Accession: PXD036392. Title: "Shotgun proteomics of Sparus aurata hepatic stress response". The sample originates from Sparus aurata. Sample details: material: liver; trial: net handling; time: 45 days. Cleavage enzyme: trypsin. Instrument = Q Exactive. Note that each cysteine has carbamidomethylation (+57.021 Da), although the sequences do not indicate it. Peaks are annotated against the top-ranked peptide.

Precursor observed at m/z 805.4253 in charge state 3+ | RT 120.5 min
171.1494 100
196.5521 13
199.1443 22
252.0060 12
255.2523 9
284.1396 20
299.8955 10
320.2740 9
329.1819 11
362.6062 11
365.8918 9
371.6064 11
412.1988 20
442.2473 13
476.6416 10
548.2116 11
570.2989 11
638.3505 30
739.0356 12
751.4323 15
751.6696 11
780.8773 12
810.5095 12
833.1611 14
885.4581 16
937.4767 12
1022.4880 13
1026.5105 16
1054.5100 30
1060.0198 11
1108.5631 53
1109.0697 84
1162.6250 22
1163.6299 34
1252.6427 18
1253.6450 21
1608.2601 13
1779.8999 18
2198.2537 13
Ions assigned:
638.35  y5
751.43  y6
1162.63  y9
1108.56  y19²⁺
199.14  b2
1252.64  b12
171.15  a2
329.18  int. QIS
412.20  int. PWQ
1109.07  y19²⁺ iso1
1253.65  b12 iso1
Ranking:
  VVGGEVARPNSWPWQISLQYK [90%]
Modifications: none; Molecular formula: C112H168N30O30; Precursor error: -0.1 ppm; Observed mass: 2413.254 Da; Residues the ladder does not order: G3-W12, P13-Q15, S17-K21